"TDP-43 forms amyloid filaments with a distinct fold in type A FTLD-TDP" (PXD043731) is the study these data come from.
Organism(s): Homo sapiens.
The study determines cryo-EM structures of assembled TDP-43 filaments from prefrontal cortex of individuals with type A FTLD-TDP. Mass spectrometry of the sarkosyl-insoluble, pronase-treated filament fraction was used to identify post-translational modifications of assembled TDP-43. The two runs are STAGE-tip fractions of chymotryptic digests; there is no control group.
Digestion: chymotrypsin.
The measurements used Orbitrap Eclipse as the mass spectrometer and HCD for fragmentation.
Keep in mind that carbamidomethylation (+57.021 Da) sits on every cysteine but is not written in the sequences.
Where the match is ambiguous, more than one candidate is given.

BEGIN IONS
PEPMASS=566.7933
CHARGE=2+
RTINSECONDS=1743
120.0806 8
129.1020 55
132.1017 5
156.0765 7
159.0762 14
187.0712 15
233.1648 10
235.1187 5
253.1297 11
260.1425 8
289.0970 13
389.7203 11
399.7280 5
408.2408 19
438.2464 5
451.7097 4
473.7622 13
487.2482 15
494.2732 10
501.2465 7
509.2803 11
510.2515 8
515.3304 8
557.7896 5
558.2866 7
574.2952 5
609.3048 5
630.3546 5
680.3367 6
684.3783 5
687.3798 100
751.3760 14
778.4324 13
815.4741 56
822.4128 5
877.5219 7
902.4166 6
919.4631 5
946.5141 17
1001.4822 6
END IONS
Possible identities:
* DAMKGDRAGVL [0.99]
Modifications: none
Calculated monoisotopic mass: 1131.5706 Da
Matched intensity: 57%
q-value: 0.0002
Organism: Homo sapiens
Peaks accounted for:
* 132.1017 = y1+
* 515.3304 = y5+
* 630.3546 = y6+
* 687.3798 = y7+
* 815.4741 = y8+
* 408.2408 = y8++
* 946.5141 = y9+
* 473.7622 = y9++
* 509.2803 = y10++
* 187.0712 = b2+
* 902.4166 = b9+
* 451.7097 = b9++
* 1001.4822 = b10+
* 501.2465 = b10++
* 399.7280 = y8-NH3++
* 159.0762 = a2+
* 557.7896 = precursor-H2O++
* 260.1425 = internal MK